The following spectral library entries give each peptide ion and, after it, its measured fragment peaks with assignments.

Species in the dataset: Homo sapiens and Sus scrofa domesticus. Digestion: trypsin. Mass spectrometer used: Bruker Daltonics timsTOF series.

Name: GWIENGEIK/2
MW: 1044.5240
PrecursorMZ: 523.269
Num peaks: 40
216.108 7 a2
244.106 24 b2
245.119 11
260.195 6 y2
283.141 10
284.176 6
301.115 11
312.170 9
337.684 11
401.714 10 y7^2+
411.223 5
413.133 6
414.199 10 internal IENG
430.175 9
446.249 8
446.262 18 y4
458.717 7
462.199 9
472.177 6
486.248 17 y8-17^2+
526.301 5
543.247 6
556.225 7
560.287 13
560.309 27 y5
656.334 5
659.327 6
659.359 8
665.301 7
671.331 9 y6-18
673.325 5
689.342 28 y6
689.363 26
690.329 6
746.474 5
777.371 7
786.397 6
802.407 7
802.438 100 y7
805.451 12
Match confidence: 98%